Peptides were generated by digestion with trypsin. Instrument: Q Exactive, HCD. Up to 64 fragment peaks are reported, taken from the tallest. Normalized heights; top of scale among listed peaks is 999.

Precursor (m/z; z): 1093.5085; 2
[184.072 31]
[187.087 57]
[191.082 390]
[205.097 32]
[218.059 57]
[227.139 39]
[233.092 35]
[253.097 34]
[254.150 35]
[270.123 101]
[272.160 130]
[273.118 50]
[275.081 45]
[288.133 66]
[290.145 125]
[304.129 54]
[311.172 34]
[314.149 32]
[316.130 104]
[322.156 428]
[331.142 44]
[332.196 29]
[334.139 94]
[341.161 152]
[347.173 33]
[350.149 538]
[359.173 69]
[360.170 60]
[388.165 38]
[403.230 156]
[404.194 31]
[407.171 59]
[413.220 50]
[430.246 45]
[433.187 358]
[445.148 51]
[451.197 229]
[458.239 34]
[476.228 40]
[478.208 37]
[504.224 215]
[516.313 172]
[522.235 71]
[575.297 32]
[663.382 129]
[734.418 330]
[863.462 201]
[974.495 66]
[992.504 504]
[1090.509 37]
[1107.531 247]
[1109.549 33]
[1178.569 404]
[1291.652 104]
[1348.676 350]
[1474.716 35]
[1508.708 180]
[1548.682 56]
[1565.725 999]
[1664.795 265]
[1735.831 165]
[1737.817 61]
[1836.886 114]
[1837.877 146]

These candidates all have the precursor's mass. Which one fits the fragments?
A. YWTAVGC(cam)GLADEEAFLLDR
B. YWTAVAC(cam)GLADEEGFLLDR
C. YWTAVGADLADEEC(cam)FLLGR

The answer is A, YWTAVGC(cam)GLADEEAFLLDR. Ion matches (b and y): 19 for A, 11 for B and 8 for C.

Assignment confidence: 0.90
Assigned peaks: y2 = 290.145; y3 = 403.230; y4 = 516.313; y5 = 663.382; y6 = 734.418; y7 = 863.462; y8 = 992.504; y9 = 1107.531; y10 = 1178.569; y11 = 1291.652; y12 = 1348.676; y13 = 1508.708; y14 = 1565.725; y15 = 1664.795; y16 = 1735.831; y17 = 1836.886; b2 = 350.149; b3 = 451.197; b4 = 522.235; y2-17 = 273.118; y8-18 = 974.495; y9-17 = 1090.509; b3-18 = 433.187; b4-18 = 504.224; a2 = 322.156; internal-GC(cam) = 218.059; internal-TAV-18 = 254.150; internal-WT-18 = 270.123; internal-TAV = 272.160; internal-GC(cam)G = 275.081; internal-WT = 288.133; internal-C(cam)GL = 331.142; internal-AFL = 332.196; internal-WTA-18 = 341.161; internal-WTA = 359.173; internal-AVGC(cam) = 388.165; internal-WTAV = 458.239; y17 13C = 1837.877